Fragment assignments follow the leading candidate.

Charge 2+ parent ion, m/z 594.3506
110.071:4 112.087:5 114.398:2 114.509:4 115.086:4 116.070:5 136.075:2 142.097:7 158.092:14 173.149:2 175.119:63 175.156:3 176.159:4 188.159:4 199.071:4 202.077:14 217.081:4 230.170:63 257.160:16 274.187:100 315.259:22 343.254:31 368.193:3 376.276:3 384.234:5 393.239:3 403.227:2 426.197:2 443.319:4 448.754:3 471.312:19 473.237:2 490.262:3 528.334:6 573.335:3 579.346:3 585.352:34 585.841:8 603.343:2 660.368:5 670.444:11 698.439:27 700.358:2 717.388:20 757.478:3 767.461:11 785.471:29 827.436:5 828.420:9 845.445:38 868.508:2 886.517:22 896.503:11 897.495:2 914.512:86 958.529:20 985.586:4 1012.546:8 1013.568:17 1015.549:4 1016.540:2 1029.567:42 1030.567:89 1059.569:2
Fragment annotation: 175.12 is y1 | 274.19 is y2 | 403.23 is y3 | 490.26 is y4 | 603.34 is y5 | 660.37 is y6 | 717.39 is y7 | 845.45 is y8 | 343.25 is b1 | 471.31 is b2 | 528.33 is b3 | 585.35 is b4 | 698.44 is b5 | 785.47 is b6 | 914.51 is b7 | 158.09 is y1-NH3 | 257.16 is y2-NH3 | 473.24 is y4-NH3 | 700.36 is y7-NH3 | 827.44 is y8-H2O | 828.42 is y8-NH3 | 767.46 is b6-H2O | 896.50 is b7-H2O | 897.50 is b7-NH3 | 315.26 is a1 | 443.32 is a2 | 670.44 is a5 | 757.48 is a6 | 886.52 is a7 | 585.84 is precursor-NH3²⁺ | 199.07 is int. SE-H2O | 217.08 is int. SE | 112.09 is immonium R-NH3 | 230.17 is whole tag
Putative peptide: (tmt)-LQGGLSEVR (prob. 0.99)
Error: -0.5 ppm
Share of listed intensity explained: 72%
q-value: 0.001

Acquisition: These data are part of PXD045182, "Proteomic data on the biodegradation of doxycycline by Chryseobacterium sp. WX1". The material is from Chryseobacterium sp. P567. Sample details: strain: WX1; material: cells; time: 24 h; medium: doxycycline degradation medium. The proteins underwent trypsin digestion. Spectra were acquired by HCD fragmentation; the instrument was Orbitrap Exploris 480.